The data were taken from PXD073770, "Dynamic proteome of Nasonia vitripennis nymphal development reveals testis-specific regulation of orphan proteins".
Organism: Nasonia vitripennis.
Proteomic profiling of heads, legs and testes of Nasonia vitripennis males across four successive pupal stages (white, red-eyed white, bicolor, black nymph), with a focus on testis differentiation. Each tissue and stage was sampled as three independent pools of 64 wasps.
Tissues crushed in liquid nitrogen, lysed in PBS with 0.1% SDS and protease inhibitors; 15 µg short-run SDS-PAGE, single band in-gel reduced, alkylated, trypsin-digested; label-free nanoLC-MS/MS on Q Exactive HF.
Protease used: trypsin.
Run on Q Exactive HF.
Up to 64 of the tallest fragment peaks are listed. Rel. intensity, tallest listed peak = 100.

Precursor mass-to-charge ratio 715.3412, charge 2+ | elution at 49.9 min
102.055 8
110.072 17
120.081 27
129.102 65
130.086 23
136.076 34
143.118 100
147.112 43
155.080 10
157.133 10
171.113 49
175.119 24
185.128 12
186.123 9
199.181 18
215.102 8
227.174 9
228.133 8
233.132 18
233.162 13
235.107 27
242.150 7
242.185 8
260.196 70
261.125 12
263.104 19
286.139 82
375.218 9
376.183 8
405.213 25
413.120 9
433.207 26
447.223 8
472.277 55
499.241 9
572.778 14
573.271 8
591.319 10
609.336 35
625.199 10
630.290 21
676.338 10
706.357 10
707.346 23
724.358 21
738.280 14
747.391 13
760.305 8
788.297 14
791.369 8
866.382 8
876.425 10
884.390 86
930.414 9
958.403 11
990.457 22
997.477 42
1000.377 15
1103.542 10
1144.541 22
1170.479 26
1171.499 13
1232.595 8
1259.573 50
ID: AVDFIC(+57.02)DHPDIK (almost certain, 99%)
Formula: C63H96N16O20S
Precursor error: -2.0 ppm
Bond coverage: 10 of 11
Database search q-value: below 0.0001
Neutral mass: 1428.668 Da
Peak annotations: 110.072 Imm-H, 120.081 Imm-F, 129.102 y1-H2O, 130.086 y1-NH3, 143.118 a2, 147.112 y1, 171.113 b2, 215.102 VD internal, 235.107 DF-CO internal, 242.185 y2-H2O, 260.196 y2, 263.104 DF internal, 286.139 b3, 375.218 y3, 376.183 DFI internal, 405.213 a4, 413.120 C(+57.02)DH internal, 433.207 b4, 472.277 y4, 499.241 y8²⁺, 572.778 y9²⁺, 591.319 y5-H2O, 609.336 y5, 630.290 y10²⁺, 706.357 y6-H2O, 724.358 y6, 866.382 y7-H2O, 884.390 y7, 930.414 a8, 958.403 b8, 997.477 y8, 1144.541 y9, 1170.479 b10, 1259.573 y10